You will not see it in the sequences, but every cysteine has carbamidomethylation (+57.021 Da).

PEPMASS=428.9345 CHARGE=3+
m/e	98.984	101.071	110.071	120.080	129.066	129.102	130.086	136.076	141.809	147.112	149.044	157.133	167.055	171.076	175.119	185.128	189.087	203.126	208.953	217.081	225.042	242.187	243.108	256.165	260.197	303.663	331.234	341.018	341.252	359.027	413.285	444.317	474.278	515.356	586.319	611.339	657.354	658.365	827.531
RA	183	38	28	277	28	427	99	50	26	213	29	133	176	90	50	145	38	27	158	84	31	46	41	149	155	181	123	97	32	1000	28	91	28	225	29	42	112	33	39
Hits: {"TDLKQAIALALK": "99%"}
Elemental formula: C58H105N15O17
Backbone bonds with an ion: 9 of 11
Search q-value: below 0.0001
Measured neutral mass: 1283.782 Da
Residues whose order the peaks leave open: T1-D2, L3-K4
Interpreted peaks:
- 147.112: y1
- 260.197: y2
- 331.234: y3
- 444.317: y4
- 515.356: y5
- 827.531: y8
- 217.081: b2
- 586.319: b5
- 657.354: b6
- 129.102: y1-H2O
- 130.086: y1-NH3
- 242.187: y2-H2O
- 189.087: a2
- 256.165: int. AIA
- 101.071: Q immonium

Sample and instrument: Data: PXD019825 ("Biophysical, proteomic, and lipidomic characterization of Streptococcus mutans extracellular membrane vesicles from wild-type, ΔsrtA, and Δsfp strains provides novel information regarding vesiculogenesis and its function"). Source organism: Streptococcus mutans serotype C. Conditions of this sample: material: cytoplasmic membrane; medium: Terleckyj defined medium; genotype: wild type. Digestion: trypsin. Data acquired on Q Exactive HF.